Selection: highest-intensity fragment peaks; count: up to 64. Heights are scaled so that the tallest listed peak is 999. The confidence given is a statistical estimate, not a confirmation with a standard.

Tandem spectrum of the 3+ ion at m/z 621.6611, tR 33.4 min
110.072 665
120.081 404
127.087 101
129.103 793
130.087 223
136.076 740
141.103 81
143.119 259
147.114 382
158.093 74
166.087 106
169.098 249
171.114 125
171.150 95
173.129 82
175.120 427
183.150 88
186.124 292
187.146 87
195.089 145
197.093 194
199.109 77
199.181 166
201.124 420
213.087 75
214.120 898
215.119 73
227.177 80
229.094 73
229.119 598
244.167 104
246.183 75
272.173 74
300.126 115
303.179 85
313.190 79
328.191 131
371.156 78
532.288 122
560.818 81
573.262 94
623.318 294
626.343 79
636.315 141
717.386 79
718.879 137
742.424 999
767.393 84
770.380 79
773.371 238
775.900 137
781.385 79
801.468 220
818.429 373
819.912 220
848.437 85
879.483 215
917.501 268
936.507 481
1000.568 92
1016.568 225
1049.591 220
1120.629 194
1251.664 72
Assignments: 175.120 [y1]; 303.179 [y3]; 532.288 [y6]; 742.424 [y8]; 879.483 [y9]; 936.507 [y10]; 1049.591 [y11]; 1120.629 [y12]; 560.818 [y12++]; 1251.664 [y13]; 626.343 [y13++]; 718.879 [y16++]; 775.900 [y17++]; 214.120 [b2]; 313.190 [b3]; 158.093 [y1-NH3]; 767.393 [y17-NH3++]; 197.093 [b2-NH3]; 186.124 [a2]; 229.094 [int. NGG]; 110.072 [Imm-H]
Ranked matches:
#1 VNVNGGAMALGHPLGATGAR: 0.99
Modified residues: none; Theoretical neutral mass: 1861.9581 Da; Matched intensity: 40%; Bonds covered: 12 of 19; Precursor neutral mass: 1861.961 Da; Order not shown by the fragments: V1-N2, G5-A7, P13-L14, G15-T17, G18-A19

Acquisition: Proteins were proteolysed with trypsin. Fragment ions were generated by HCD.